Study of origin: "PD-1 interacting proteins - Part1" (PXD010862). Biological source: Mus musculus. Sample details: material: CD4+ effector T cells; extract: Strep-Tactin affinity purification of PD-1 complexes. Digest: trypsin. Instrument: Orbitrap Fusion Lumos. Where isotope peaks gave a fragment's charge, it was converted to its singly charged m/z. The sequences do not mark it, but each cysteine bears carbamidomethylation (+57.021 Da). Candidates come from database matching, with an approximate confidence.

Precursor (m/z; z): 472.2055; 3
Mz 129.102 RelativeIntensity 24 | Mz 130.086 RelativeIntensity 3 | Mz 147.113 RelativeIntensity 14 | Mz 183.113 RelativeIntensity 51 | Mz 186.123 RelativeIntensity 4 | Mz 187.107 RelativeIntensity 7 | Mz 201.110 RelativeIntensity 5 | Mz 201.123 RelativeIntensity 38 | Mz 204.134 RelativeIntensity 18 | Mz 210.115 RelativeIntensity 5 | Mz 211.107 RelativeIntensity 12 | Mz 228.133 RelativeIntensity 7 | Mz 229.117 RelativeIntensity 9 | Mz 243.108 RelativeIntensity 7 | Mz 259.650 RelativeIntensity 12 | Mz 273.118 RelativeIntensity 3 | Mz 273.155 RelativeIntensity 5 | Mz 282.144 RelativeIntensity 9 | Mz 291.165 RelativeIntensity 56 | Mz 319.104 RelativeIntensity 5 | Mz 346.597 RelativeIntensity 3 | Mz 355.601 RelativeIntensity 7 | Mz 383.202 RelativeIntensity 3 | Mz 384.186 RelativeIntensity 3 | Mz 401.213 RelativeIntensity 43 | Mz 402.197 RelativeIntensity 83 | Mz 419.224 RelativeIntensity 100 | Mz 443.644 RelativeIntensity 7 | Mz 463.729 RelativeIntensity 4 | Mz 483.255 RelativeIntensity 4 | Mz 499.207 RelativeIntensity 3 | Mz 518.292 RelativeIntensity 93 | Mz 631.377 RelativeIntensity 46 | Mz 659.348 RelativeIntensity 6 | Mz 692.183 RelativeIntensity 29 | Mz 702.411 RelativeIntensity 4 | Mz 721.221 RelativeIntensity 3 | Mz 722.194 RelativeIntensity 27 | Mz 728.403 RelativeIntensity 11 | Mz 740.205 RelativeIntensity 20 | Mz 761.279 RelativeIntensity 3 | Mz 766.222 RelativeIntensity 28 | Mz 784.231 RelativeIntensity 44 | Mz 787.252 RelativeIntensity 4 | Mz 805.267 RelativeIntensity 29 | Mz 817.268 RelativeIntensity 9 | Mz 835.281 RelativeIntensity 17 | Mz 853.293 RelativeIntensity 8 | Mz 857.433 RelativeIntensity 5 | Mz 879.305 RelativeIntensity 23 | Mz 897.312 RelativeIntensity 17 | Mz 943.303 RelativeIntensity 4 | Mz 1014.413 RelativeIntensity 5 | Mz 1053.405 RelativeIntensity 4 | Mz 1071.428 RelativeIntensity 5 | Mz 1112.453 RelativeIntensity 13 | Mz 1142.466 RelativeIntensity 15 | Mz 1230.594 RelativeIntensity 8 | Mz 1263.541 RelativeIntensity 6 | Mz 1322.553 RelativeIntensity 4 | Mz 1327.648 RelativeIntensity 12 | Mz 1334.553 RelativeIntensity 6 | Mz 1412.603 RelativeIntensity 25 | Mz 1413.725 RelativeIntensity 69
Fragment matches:
- 129.102: y1-H2O
- 130.086: y1-NH3
- 147.113: y1
- 186.123: y2-H2O
- 187.107: y2-NH3
- 201.110: y4-H2O++
- 201.123: a2
- 204.134: y2
- 210.115: y4++
- 211.107: b2-H2O
- 228.133: VQ internal
- 229.117: b2
- 259.650: y5++
- 273.118: QSG internal
- 273.155: y3-H2O
- 282.144: b3-H2O
- 291.165: y3
- 401.213: y4-H2O
- 402.197: y4-NH3
- 419.224: y4
- 518.292: y5
- 631.377: y6
- 766.222: b7-H2O
- 784.231: b7
- 879.305: b8-H2O
- 897.312: b8
- 1014.413: y9
Ranking:
  EVATNSELVQSGK, carrying an iron(III) ion in place of three protons (+52.911 Da) at an undetermined site: 90%
Precursor neutral mass: 1413.595 Da